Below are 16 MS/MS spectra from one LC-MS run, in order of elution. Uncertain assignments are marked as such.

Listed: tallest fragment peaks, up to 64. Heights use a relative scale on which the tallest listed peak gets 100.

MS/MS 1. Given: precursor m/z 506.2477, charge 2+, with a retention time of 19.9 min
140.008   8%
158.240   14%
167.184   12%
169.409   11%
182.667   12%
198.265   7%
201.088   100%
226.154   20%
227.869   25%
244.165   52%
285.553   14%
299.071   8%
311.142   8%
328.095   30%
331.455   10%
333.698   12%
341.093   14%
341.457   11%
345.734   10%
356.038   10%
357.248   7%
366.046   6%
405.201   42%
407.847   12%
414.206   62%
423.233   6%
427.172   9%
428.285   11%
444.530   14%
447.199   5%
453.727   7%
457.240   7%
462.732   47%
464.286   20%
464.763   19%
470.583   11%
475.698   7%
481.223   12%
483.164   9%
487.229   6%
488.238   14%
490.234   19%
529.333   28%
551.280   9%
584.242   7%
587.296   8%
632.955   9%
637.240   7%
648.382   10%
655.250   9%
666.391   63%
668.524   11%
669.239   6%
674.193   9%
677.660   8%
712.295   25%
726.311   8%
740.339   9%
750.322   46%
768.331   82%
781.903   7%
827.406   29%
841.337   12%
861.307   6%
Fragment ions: 244.165 y2 +PK; 357.248 y3 +L; 428.285 y4 +A; 529.333 y5 +T; 666.391 y6 +H; 333.698 y6²⁺; 827.406 y7 +C[+58.0055]; 414.206 y7²⁺; 462.732 y8²⁺ +P; 483.164 b4; 655.250 b6 +TA; 768.331 b7 +L; 226.154 y2-H2O; 648.382 y6-H2O; 405.201 y7-H2O²⁺; 453.727 y8-H2O²⁺; 328.095 b3-H2O; 637.240 b6-H2O; 750.322 b7-H2O; 740.339 a7; 423.233 HTAL internal
ID: SPC[+58.0055]HTALPK
Est. probability: 0.90
Other candidates: none in contention
Species: Bombyx mori

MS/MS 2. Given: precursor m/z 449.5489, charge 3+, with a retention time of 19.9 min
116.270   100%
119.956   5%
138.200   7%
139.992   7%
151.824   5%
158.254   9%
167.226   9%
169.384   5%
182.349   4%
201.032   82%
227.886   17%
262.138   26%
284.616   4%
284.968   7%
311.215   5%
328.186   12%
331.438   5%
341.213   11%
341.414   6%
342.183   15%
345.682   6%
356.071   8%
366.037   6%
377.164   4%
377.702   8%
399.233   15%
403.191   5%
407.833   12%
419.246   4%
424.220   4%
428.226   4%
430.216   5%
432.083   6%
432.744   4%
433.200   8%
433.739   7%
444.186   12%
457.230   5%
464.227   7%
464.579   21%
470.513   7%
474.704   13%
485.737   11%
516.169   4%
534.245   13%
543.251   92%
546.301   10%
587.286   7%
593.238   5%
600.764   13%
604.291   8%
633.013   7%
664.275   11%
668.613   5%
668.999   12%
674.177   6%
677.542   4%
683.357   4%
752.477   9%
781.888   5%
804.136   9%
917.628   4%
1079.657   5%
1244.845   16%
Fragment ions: 262.138 y2 +N[Deamidated]K; 377.164 y3 +D; 593.238 y5 +TN[Deamidated]; 664.275 y6 +A; 474.704 y8²⁺ +FH; 399.233 b3 +RLE; 546.301 b4 +F; 683.357 b5 +H; 342.183 b5²⁺; 377.702 b6²⁺ +A; 428.226 b7²⁺ +T; 485.737 b8²⁺ +N[Deamidated]; 543.251 b9²⁺ +D; 600.764 b10²⁺ +N[Deamidated]; 534.245 b9-H2O²⁺
ID: RLEFHATN[Deamidated]DN[Deamidated]K
Est. probability: 0.99
Other candidates: none in contention
Precursor mass error: -1.0 ppm

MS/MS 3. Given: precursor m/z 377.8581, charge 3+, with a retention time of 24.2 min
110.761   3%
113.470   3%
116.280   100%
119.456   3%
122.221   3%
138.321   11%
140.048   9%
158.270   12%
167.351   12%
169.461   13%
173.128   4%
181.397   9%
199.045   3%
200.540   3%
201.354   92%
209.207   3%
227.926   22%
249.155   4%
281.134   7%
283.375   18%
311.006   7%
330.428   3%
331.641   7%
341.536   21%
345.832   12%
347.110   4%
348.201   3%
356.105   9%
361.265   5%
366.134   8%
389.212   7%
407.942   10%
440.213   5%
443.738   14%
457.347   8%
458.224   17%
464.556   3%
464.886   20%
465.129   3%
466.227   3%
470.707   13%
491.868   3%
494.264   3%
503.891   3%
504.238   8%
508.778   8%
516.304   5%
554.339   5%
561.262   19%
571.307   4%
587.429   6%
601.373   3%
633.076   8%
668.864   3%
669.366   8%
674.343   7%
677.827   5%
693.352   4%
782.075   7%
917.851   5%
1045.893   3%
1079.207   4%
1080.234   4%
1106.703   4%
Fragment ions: 389.212 y4; 504.238 y5 +D; 561.262 y6 +G; 281.134 y6²⁺; 674.343 y7 +L; 466.227 y10²⁺ +Q[Deamidated]GA; 458.224 b5; 571.307 b6 +L; 440.213 b5-H2O; 173.128 a2
ID: SLQ[Deamidated]GALGDANGK
Est. probability: 0.75
Other candidates: anything else (confidence 0.25)

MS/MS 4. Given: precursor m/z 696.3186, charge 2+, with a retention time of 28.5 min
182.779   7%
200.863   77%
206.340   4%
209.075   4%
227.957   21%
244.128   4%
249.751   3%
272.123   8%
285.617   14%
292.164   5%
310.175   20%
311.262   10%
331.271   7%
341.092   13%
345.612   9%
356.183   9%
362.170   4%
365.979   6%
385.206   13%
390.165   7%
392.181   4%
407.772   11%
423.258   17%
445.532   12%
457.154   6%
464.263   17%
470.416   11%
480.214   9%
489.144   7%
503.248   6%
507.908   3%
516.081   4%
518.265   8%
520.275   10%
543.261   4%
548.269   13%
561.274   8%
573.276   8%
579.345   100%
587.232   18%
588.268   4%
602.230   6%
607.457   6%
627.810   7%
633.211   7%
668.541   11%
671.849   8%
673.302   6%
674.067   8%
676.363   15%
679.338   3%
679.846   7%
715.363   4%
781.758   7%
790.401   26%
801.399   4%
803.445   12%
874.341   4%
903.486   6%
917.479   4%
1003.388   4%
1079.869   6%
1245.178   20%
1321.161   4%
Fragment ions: 790.401 y7; 903.486 y8 +I; 489.144 b4; 602.230 b5 +I; 874.341 b8 +SNA; 1003.388 b9 +E
ID: DDEQ[Deamidated]ISNAEITR
Est. probability: 0.30
Other candidates: anything else (confidence 0.70)

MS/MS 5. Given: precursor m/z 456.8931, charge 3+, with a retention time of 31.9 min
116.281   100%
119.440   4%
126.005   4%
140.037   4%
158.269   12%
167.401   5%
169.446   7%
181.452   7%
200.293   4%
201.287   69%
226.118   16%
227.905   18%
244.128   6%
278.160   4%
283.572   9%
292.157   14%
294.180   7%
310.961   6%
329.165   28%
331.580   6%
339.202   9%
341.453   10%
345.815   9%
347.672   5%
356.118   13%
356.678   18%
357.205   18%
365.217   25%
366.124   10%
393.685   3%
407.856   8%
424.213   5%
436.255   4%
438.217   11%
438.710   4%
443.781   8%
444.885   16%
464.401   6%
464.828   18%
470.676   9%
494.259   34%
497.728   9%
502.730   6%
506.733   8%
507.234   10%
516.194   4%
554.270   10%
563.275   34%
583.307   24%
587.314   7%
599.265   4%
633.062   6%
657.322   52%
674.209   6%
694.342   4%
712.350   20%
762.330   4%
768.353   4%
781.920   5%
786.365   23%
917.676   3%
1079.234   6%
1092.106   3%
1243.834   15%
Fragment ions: 294.180 y2 +FK; 365.217 y3 +A; 494.259 y4 +E; 657.322 y5 +Y; 329.165 y5²⁺; 786.365 y6 +E; 393.685 y6²⁺; 506.733 y8²⁺ +PQ[Deamidated]; 563.275 y9²⁺ +L; 244.128 b2 +DK; 583.307 b5 +LPQ[Deamidated]; 292.157 b5²⁺; 712.350 b6 +E; 356.678 b6²⁺; 502.730 b8²⁺ +YE; 768.353 y6-H2O; 497.728 y8-H2O²⁺; 554.270 y9-H2O²⁺; 226.118 b2-H2O; 339.202 b3-H2O; 436.255 b4-H2O; 694.342 b6-H2O; 347.672 b6-H2O²⁺
ID: DKLPQ[Deamidated]EYEAFK
Est. probability: 0.98
Other candidates: none in contention
Precursor mass error: -2.5 ppm
Species: Bombyx mori

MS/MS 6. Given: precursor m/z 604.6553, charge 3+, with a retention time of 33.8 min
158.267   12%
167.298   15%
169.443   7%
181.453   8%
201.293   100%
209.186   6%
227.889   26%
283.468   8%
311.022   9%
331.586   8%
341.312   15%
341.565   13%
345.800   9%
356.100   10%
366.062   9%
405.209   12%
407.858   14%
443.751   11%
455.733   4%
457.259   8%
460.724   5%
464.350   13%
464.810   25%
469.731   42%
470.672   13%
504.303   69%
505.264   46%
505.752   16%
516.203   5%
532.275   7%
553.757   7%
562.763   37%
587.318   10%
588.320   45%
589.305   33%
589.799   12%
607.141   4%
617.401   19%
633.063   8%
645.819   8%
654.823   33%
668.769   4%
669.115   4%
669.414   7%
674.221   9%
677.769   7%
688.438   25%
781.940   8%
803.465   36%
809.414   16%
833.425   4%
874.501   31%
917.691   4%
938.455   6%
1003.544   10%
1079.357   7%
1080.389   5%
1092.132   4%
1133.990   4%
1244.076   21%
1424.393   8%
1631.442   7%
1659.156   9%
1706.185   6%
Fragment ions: 617.401 y5; 688.438 y6 +A; 803.465 y7 +N[Deamidated]; 874.501 y8 +A; 1003.544 y9 +E; 809.414 b7; 405.209 b7²⁺; 938.455 b8 +E; 469.731 b8²⁺; 562.763 b10²⁺ +AN[Deamidated]; 654.823 b12²⁺ +AI; 833.425 b15²⁺ +PLF; 460.724 b8-H2O²⁺; 553.757 b10-H2O²⁺; 645.819 b12-H2O²⁺
ID: KVHEQ[Deamidated]SVEAN[Deamidated]AIPLFK
Est. probability: 0.85
Other candidates: anything else (confidence 0.15)
Precursor mass error: -1.3 ppm
Species: Bombyx mori

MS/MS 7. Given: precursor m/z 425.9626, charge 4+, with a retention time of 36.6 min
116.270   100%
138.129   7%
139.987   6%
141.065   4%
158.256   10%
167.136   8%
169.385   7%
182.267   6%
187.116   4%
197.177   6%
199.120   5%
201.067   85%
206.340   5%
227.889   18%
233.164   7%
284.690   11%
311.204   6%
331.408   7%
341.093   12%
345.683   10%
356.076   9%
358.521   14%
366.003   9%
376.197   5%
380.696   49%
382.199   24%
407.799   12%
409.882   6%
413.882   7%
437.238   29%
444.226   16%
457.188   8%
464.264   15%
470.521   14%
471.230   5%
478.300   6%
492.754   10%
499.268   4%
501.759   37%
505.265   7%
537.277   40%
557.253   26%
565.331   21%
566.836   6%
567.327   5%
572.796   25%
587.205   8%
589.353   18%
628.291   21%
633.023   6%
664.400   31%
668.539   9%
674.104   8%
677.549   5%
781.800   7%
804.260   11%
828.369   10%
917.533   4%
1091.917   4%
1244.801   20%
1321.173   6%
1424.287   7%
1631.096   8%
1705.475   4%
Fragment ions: 380.696 y6²⁺; 437.238 y7²⁺ +I; 501.759 y8²⁺ +E; 537.277 y9²⁺ +A; 358.521 y9³⁺; 572.796 y10²⁺ +A; 382.199 y10³⁺; 557.253 b5; 628.291 b6 +A; 828.369 b8 +AE; 492.754 y8-H2O²⁺
ID: N[Deamidated]QEAIAAEIGFFHPR
Est. probability: 0.55
Other candidates: NQ[Deamidated]EAIAAEIGFFHPR (confidence 0.20); anything else (confidence 0.25)

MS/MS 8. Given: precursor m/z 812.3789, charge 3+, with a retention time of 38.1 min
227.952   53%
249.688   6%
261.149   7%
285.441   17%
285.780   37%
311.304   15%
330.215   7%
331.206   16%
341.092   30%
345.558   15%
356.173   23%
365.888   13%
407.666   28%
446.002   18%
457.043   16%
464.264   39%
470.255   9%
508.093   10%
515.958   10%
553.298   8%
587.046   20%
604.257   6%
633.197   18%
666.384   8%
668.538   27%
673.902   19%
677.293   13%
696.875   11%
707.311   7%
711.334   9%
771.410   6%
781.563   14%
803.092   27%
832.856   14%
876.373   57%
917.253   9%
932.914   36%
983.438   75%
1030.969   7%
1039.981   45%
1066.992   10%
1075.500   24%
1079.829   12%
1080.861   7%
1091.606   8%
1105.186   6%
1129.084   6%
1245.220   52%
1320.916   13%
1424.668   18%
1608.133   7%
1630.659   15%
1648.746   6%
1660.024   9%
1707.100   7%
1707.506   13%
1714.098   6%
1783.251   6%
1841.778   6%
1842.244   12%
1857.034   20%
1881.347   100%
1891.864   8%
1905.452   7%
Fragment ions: 832.856 y16²⁺; 876.373 y17²⁺ +S; 932.914 y18²⁺ +L; 983.438 y19²⁺ +T; 1039.981 y20²⁺ +L; 1075.500 y21²⁺ +A; 470.255 b5; 1030.969 y20-H2O²⁺; 1066.992 y21-NH3²⁺; 553.298 b6-H2O; 666.384 b7-H2O
ID: DGLALTLSNDVQ[Deamidated]GDDGRPAYGDGK
Est. probability: 0.55
Other candidates: DGLALTLSN[Deamidated]DVQGDDGRPAYGDGK (confidence 0.30); anything else (confidence 0.15)

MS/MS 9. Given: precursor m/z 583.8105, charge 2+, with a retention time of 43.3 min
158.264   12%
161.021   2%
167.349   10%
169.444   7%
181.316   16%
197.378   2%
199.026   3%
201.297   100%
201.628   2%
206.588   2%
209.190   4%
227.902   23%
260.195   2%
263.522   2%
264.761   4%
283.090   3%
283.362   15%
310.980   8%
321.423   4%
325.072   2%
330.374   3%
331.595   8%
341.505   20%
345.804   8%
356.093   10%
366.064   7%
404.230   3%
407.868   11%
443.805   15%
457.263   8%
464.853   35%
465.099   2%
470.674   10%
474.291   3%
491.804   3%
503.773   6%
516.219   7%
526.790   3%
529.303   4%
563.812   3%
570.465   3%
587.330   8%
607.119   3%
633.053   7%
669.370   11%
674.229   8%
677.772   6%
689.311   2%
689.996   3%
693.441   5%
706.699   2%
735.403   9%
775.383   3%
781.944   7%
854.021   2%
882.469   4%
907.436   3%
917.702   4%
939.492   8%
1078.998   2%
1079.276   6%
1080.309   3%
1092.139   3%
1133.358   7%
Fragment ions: 260.195 y2 +IK; 474.291 y4 +VN[Deamidated]; 735.403 y6 +NF; 882.469 y7 +F; 939.492 y8 +G; 526.790 y9²⁺ +L; 907.436 b9; 457.263 y4-NH3; 775.383 b8-NH3
ID: GGLGFNFVN[Deamidated]IK
Est. probability: 0.75
Other candidates: anything else (confidence 0.25)

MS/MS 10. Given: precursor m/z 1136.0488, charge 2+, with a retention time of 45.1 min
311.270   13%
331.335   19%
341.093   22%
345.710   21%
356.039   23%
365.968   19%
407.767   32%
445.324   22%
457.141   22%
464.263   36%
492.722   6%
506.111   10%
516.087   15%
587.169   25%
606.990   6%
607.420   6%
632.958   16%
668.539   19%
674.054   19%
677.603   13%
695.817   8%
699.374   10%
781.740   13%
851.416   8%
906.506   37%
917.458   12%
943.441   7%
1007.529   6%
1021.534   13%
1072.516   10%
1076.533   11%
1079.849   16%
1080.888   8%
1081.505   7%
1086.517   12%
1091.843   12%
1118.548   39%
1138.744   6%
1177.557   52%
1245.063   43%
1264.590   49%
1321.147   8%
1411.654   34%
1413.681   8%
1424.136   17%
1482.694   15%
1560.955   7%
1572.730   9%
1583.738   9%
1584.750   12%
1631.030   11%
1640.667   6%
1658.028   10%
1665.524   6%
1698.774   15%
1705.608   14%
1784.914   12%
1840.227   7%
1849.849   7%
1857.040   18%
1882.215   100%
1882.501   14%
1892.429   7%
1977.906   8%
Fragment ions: 699.374 y5; 943.441 y7 +EN[Deamidated]; 1177.557 y9 +PH; 1264.590 y10 +S; 1411.654 y11 +F; 1482.694 y12 +A; 1583.738 y13 +T; 1698.774 y14 +D; 1572.730 b15; 1977.906 b18 +YLQ[Deamidated]; 1076.533 b11-H2O; 1584.750 y13 iso1
ID: SATISLDTAFSPHEN[Deamidated]YLQ[Deamidated]FK
Est. probability: 0.85
Other candidates: anything else (confidence 0.15)
Precursor mass error: +3.9 ppm

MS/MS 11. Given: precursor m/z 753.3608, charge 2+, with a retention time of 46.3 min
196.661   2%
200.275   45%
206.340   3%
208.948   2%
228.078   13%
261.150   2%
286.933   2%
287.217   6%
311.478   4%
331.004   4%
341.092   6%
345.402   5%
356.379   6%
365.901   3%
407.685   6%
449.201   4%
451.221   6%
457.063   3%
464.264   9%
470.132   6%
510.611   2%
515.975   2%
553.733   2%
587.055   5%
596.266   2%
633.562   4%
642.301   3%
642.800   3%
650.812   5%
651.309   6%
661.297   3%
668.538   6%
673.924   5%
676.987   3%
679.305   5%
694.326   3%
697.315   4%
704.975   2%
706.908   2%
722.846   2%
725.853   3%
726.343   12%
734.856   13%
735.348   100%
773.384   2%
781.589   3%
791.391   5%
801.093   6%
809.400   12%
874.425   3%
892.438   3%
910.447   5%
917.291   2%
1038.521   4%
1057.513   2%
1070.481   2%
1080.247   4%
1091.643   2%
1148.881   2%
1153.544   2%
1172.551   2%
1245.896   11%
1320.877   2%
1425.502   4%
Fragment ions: 809.400 y7; 910.447 y8 +T; 1057.513 y9 +F; 1172.551 y10 +D; 449.201 b4; 596.266 b5 +F; 697.315 b6 +T; 1070.481 b9 +PQ[Deamidated]F; 791.391 y7-H2O; 892.438 y8-H2O; 651.309 y11-H2O²⁺; 679.305 b6-H2O
ID: VSFDFTPQ[Deamidated]FSTTK
Est. probability: 0.35
Other candidates: anything else (confidence 0.65)

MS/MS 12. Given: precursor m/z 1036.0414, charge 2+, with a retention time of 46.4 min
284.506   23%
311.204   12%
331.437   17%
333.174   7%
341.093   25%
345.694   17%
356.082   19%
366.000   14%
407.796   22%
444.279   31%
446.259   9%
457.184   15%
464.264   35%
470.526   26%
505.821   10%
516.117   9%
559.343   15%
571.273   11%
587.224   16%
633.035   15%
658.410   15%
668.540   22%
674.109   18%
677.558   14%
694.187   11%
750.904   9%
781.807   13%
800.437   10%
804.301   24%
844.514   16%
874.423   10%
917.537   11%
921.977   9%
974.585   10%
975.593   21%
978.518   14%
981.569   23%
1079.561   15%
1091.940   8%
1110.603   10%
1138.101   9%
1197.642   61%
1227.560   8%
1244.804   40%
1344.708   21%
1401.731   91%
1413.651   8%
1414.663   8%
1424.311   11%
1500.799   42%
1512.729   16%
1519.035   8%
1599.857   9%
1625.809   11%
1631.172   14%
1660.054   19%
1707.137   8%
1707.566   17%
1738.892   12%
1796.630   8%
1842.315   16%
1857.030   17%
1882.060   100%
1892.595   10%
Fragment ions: 333.174 y3 +GEK; 446.259 y4 +L; 559.343 y5 +L; 658.410 y6 +V; 844.514 y8 +SV; 981.569 y9 +H; 1110.603 y10 +E; 1197.642 y11 +S; 1344.708 y12 +F; 1401.731 y13 +G; 1500.799 y14 +V; 750.904 y14²⁺; 1599.857 y15 +V; 800.437 y15²⁺; 921.977 y17²⁺ +NQ[Deamidated]; 978.518 y18²⁺ +L; 571.273 b5; 874.423 b8 +VGF; 1227.560 b11 +SEH; 1413.651 b13 +SV; 1512.729 b14 +V; 1625.809 b15 +L; 1738.892 b16 +L; 1414.663 b13 iso1
ID: N[Deamidated]LNQ[Deamidated]VVGFSEHSVVLLGEK
Est. probability: 0.75
Other candidates: N[Deamidated]LN[Deamidated]QVVGFSEHSVVLLGEK (confidence 0.25)

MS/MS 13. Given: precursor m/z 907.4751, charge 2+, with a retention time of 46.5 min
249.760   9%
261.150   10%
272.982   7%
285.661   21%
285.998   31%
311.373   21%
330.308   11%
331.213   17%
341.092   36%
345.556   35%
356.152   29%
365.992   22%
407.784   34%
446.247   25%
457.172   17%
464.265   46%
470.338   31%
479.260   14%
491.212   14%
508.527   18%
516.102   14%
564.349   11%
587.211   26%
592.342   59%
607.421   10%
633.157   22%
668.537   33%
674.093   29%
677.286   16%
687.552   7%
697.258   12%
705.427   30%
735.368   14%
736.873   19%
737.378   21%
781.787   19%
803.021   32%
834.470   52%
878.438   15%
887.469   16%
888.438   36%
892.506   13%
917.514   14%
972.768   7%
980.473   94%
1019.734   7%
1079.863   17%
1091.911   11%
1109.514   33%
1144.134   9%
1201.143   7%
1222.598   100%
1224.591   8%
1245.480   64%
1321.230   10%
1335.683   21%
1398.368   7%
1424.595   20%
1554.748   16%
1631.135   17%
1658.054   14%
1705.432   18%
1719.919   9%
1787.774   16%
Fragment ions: 980.473 y8; 1109.514 y9 +Q[Deamidated]; 1222.598 y10 +L; 1335.683 y11 +I; 736.873 y12²⁺ +H; 479.260 b4; 592.342 b5 +I; 705.427 b6 +L; 834.470 b7 +Q[Deamidated]; 1554.748 b13; 564.349 a5; 737.378 y12²⁺ iso1
ID: LLDHILQ[Deamidated]PTMFEDIK
Est. probability: 0.90
Other candidates: none in contention
Precursor mass error: +1.4 ppm

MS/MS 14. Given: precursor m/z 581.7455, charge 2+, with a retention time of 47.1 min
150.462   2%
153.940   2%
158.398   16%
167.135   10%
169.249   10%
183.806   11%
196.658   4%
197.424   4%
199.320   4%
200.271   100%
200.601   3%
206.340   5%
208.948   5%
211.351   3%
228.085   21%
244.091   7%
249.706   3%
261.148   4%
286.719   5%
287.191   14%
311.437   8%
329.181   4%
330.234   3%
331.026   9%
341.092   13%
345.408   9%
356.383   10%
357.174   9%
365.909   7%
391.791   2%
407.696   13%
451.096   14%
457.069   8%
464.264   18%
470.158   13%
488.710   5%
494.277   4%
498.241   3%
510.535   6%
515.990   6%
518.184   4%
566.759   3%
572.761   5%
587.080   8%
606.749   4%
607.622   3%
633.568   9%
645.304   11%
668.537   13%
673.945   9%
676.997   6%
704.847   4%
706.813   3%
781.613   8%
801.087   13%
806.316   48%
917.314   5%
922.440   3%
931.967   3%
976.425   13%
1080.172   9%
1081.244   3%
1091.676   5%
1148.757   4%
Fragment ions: 498.241 y4; 645.304 y5 +F; 806.316 y6 +C[+58.0055]; 976.425 y8 +GL; 488.710 y8²⁺; 244.091 b3 +DAG; 357.174 b4 +L; 518.184 b5 +C[+58.0055]; 329.181 a4
ID: DAGLC[+58.0055]FGYMK
Est. probability: 0.50
Other candidates: anything else (confidence 0.50)

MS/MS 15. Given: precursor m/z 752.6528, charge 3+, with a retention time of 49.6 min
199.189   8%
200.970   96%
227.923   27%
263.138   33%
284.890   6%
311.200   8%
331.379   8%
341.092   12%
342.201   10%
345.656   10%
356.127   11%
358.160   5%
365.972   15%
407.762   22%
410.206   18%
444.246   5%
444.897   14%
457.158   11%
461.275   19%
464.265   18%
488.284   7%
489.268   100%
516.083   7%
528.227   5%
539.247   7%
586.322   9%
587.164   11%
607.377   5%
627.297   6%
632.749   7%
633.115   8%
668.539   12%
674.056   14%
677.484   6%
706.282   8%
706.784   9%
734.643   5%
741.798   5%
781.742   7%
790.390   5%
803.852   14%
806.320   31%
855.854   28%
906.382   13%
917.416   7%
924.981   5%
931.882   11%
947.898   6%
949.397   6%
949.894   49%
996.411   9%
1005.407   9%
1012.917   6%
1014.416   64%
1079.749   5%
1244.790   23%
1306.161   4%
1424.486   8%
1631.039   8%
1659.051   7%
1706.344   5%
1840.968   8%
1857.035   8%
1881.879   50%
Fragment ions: 632.749 y10²⁺; 706.282 y11²⁺ +F; 741.798 y12²⁺ +A; 806.320 y13²⁺ +E; 855.854 y14²⁺ +V; 906.382 y15²⁺ +T; 949.894 y16²⁺ +S; 1014.416 y17²⁺ +E; 358.160 b3 +DLE; 1005.407 y17-H2O²⁺; 528.227 b5-H2O; 627.297 b6-H2O; 706.784 y11²⁺ iso1
ID: DLESTVEAFC[+58.0055]GDEN[+0.9840]DHFLR
Est. probability: 0.80
Other candidates: anything else (confidence 0.20)

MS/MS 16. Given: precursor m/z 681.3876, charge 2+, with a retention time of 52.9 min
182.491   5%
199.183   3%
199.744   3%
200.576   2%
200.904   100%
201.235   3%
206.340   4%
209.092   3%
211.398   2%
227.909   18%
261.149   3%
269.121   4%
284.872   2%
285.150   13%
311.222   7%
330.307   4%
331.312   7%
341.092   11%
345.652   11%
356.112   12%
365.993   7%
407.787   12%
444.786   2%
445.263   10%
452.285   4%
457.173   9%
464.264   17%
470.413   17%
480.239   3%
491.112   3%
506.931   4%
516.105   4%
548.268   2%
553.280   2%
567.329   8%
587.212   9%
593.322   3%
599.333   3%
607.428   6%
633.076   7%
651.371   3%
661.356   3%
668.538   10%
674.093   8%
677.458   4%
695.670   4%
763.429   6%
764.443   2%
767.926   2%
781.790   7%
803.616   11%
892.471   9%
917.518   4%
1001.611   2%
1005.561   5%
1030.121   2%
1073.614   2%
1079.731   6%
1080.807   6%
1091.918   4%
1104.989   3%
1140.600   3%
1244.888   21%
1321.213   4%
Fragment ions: 480.239 y4; 593.322 y5 +I; 763.429 y7 +AV; 892.471 y8 +E; 1005.561 y9 +L; 567.329 y10²⁺ +K; 599.333 b5; 452.285 b4-H2O
ID: LDKLEAVIN[Deamidated]AFK
Est. probability: 0.65
Other candidates: anything else (confidence 0.35)

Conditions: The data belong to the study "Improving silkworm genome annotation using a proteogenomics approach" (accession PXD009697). The sample originates from Bombyx mori. The protease used was trypsin. The mass spectrometer used for acquisition was LTQ Orbitrap.